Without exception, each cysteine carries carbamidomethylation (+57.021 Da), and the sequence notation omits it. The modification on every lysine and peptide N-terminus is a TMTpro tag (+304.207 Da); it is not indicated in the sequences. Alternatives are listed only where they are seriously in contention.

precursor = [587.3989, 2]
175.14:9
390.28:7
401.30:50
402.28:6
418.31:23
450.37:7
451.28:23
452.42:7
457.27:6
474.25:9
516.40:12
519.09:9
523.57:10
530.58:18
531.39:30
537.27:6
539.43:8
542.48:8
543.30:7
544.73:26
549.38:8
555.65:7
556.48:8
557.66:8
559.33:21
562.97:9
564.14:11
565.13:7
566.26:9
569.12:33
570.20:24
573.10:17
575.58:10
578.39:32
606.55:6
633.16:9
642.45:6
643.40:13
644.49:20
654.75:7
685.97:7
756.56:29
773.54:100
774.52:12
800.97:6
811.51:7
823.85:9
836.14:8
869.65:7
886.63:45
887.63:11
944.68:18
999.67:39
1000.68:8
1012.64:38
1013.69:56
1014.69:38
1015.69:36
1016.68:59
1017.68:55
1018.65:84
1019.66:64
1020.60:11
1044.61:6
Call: LLIELIR
Estimated probability: 0.80
Runners-up: LLIELLR (prob. 0.20)
Measured neutral mass: 1172.783 Da
Marked peaks (first sequence):
175.14	y1
390.28	a1
401.30	y3
402.28	y3+i
418.31	b1
531.39	b2
578.39	precursor-H2O^2
643.40	y5
644.49	b3
756.56	y6
773.54	b4
774.52	b4+i
886.63	b5
887.63	b5+i
999.67	b6
1000.68	b6+i

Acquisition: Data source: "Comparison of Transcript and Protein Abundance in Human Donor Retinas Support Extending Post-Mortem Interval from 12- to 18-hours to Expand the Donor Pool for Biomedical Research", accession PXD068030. organism=Homo sapiens. Sample conditions: material: retina (macular punch inferior to fovea); mixed in multiplex: post-mortem interval 12 h and 18 h, 7 donors; fraction: high pH fraction 34% acetonitrile. Digested with trypsin. The mass spectrometer used was Orbitrap Eclipse, with CID as the fragmentation method. Fragments were measured at unit resolution, so match them within 0.5 m/z.